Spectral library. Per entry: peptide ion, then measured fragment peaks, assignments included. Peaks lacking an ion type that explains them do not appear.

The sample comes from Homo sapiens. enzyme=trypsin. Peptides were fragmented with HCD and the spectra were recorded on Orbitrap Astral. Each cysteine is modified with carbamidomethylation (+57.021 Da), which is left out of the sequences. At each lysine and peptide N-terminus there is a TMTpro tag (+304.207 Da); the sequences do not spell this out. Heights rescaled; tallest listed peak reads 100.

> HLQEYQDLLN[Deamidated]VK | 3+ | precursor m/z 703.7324
110.071 10 imm(H)
136.075 8 imm(Y)
221.639 9 b1^2
244.092 17 QD internal
258.107 11 QE internal
305.212 30 whole tag
342.210 19 b3^2
406.731 76 b4^2
407.155 10 YQD internal
442.272 54 b1
451.318 41 y1
488.261 25 b5^2
527.364 11 a2
550.384 29 y2
552.289 15 b6^2
555.353 27 b2
601.294 27 b7-NH3^2
609.805 100 b7^2
665.414 50 y3
683.415 19 b3
778.496 16 y4
812.466 18 b4
975.529 11 b5
1218.603 12 b7
Confidence: 99%

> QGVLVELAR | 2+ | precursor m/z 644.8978
158.091 22 y1-NH3
175.119 100 y1
229.129 21 y2-NH3
359.239 76 y3
405.275 17 a1
589.364 98 b3
635.890 18 parent-H2O^2
702.444 47 b4
799.503 21 y7
801.521 43 b5
856.523 25 y8
930.557 45 b6
Confidence: 99%

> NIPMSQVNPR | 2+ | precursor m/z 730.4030
175.118 44 y1
255.144 40 y2-NH3
272.168 33 y2
419.256 43 b1
444.191 16 PMSQ internal
485.282 22 y4
504.346 94 a2
532.340 38 b2
928.464 100 y8
1188.632 15 b8
Confidence: 99%

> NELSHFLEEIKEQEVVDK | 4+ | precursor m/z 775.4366
110.071 100 imm(H)
120.080 16 imm(F)
305.214 24 whole tag
434.234 39 b5-H2O^2
443.239 57 b5^2
451.317 32 y1
502.776 19 y6-NH3^2
516.772 61 b6^2
650.365 22 b11^3
661.382 37 b3
702.355 16 b9^2
730.408 23 b4-H2O
748.417 88 b4
812.100 21 b15^3
1021.588 26 y6
Confidence: 99%